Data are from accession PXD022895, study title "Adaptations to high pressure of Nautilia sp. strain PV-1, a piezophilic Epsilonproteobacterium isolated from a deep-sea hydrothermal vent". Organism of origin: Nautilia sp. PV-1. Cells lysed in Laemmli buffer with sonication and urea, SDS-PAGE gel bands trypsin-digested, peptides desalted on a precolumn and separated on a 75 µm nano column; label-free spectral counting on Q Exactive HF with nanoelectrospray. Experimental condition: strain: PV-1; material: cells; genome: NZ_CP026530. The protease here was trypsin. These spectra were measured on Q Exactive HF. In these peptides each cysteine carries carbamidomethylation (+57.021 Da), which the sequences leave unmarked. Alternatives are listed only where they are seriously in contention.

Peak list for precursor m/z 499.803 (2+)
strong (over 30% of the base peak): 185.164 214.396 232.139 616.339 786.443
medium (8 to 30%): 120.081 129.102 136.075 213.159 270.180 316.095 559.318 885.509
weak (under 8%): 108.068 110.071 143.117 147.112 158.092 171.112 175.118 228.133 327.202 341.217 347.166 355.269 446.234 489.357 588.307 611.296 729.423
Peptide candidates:
1. IVGIGIVN[Deamidated]GR, high, 99%
Modified residues: deamidation on N8 | Bonds covered: 9 of 9 | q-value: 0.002 | Measured neutral mass: 997.591 Da
Matched peaks:
- 143.117: int(GI-28)
- 158.092: y1-17
- 171.112: int(GI)
- 175.118: y1
- 185.164: a2
- 213.159: b2
- 228.133: int(GIG)
- 232.139: y2
- 270.180: b3
- 327.202: int(VGIG)
- 341.217: int(GIGI)
- 347.166: y3
- 446.234: y4
- 559.318: y5
- 616.339: y6
- 729.423: y7
- 786.443: y8
- 885.509: y9